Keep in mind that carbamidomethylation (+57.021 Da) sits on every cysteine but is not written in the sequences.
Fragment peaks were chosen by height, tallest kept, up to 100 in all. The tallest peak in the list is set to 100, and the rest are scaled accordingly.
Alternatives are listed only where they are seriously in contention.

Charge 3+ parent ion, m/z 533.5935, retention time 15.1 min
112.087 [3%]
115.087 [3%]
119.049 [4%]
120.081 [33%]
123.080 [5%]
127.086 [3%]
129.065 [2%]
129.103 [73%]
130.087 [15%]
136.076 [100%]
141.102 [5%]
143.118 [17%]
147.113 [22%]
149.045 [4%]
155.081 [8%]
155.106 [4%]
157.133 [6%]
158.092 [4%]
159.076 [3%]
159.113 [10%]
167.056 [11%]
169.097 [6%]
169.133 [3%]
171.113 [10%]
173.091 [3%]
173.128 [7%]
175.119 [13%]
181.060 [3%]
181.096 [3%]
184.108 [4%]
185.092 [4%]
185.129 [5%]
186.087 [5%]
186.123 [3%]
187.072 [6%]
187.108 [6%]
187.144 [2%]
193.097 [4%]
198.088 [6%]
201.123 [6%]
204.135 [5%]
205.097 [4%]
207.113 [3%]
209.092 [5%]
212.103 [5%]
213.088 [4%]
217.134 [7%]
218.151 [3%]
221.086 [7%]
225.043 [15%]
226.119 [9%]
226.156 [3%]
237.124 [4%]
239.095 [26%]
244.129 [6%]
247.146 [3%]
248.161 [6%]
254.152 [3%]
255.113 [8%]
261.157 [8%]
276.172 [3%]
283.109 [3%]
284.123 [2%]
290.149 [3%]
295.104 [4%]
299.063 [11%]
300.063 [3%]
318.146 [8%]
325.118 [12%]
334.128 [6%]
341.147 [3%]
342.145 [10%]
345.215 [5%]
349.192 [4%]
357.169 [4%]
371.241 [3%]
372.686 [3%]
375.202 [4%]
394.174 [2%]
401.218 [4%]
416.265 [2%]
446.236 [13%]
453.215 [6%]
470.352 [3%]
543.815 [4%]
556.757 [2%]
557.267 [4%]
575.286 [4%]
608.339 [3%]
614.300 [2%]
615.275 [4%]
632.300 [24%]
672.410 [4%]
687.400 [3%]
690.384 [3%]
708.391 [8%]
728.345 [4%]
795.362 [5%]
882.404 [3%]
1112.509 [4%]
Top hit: NPFKPGYYGEANNK
Estimated probability: 99%
Chemical formula: C73H103N19O22; Precursor mass error: +3.9 ppm; Intensity explained: 45%; Backbone bonds with an ion: 9 of 13; Protein match: Putative Tn7-like transposition protein C (NITMOv2_0118, A0A0K2G6J0); Location: 106-119
Annotation: Imm-F 120.08, y1-H2O 129.10, y1-NH3 130.09, Imm-Y 136.08, y1 147.11, a2 184.11, b2 212.10, y2-NH3 244.13, y2 261.16, internal-PGY 318.15, b3-NH3 342.15, y3 375.20, y4 446.24, y10++ 556.76, y5-H2O 557.27, y5 575.29, y6-H2O 614.30, y6-NH3 615.28, y6 632.30, y7 795.36, y10 1112.51

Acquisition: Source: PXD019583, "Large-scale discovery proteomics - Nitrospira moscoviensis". Organism of origin: Nitrospira moscoviensis. Conditions of this sample: strain: M-1; genome: NZ_CP011801.1; material: cells; medium: NOB mineral salts medium with nitrite; setting: membrane bioreactor, steady state; extract: membrane protein fraction (DDM solubilised). The proteins underwent trypsin digestion. Spectra from Q Exactive.